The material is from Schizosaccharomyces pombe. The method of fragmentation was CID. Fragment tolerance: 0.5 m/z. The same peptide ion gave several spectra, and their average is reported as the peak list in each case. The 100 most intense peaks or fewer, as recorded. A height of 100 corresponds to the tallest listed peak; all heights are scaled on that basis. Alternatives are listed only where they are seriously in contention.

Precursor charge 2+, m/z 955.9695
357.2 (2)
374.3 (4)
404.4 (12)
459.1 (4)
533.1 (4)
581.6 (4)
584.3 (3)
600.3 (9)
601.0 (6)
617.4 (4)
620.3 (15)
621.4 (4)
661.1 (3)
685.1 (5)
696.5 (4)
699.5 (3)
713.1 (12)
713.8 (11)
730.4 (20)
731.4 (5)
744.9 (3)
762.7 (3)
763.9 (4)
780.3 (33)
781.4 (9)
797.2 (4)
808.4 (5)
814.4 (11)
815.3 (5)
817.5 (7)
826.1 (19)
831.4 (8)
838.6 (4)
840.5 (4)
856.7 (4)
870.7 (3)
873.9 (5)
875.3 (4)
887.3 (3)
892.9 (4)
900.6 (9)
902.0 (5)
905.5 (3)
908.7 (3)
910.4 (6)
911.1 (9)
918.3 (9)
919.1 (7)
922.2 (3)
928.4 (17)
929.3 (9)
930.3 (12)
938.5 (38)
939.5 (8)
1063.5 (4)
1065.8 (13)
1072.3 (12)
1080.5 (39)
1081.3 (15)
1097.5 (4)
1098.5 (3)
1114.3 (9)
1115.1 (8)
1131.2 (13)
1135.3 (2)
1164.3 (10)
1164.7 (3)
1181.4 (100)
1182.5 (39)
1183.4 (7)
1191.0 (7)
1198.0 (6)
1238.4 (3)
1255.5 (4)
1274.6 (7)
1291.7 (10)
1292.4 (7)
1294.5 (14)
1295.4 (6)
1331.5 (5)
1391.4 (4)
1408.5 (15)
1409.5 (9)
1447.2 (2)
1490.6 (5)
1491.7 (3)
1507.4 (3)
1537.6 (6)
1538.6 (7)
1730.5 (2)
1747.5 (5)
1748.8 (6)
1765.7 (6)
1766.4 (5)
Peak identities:
y4: 404.4
y5 +E: 533.1
y6 +S: 620.3
y7 +C(+57.02): 780.3
y9 +NW: 1080.5
y10 +T: 1181.4
y11 +I: 1294.5
y12 +N: 1408.5
y13 +E: 1537.6
y14++ +L: 826.1
b3 +LFL: 374.3
b5 +EN: 617.4
b6 +I: 730.4
b7 +T: 831.4
b10 +NWC(+57.02): 1291.7
y9-NH3: 1063.5
b5-NH3: 600.3
b7-NH3: 814.4
b8-NH3: 928.4
b10-NH3: 1274.6
b12-NH3: 1490.6
y6 iso1: 621.4
b6 iso1: 731.4
y7 iso1: 781.4
b7-NH3 iso1: 815.3
b8-NH3 iso1: 929.3
y9 iso1: 1081.3
y10 iso1: 1182.5
y11 iso1: 1295.4
y12 iso1: 1409.5
b12-NH3 iso1: 1491.7
y13 iso1: 1538.6
Possible sequences:
1) LFLENITNWC(+57.02)SESGIK: 99%
Modified residues: carbamidomethylation on C10; Chemical formula: C85H131N21O27S; Bond coverage: 10 of 15; From protein: E3 ubiquitin-protein ligase listerin (rkr1, O74349); Protein positions: 1096-1111; Order not shown by the fragments: L1-F2, N8-W9, S13-K16